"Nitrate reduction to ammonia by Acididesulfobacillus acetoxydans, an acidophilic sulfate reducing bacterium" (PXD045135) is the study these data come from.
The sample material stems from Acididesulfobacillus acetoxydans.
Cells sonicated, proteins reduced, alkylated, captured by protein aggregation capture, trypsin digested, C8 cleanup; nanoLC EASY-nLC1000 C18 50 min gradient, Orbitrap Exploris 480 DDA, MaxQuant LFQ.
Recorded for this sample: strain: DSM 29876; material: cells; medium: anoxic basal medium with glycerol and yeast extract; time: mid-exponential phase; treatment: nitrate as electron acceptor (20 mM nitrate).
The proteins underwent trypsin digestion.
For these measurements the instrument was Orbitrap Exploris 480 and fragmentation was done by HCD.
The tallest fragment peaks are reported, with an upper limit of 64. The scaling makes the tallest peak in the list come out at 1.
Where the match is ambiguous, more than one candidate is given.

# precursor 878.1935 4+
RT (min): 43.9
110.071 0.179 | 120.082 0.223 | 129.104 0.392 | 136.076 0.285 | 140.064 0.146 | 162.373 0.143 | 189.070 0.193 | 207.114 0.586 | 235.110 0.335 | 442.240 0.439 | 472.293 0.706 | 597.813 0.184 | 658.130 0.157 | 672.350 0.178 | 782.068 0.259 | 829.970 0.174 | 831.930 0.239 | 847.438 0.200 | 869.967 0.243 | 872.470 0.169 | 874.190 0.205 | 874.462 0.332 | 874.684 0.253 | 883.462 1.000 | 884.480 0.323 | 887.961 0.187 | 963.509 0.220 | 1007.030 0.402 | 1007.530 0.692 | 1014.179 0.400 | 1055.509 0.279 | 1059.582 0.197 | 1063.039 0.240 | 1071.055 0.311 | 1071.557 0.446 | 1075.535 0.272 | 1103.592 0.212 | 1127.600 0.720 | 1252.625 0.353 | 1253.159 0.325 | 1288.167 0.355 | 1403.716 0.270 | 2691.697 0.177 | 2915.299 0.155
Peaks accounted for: 963.509 y17++, 1007.030 y18++ +S, 1071.055 y19++ +Q, 1127.600 y20++ +I, 1288.167 y23++ +ASY, 235.110 b2 +SF, 129.104 y1-H2O, 207.114 a2, 120.082 F immonium, 136.076 Y immonium, 1007.530 y18++ M+1, 1071.557 y19++ M+1
Best candidate: SFDQQVVMASYIQSYMSEIDKKSELEAALAK
Probability correct: 0.60
Observed mass: 3508.745 Da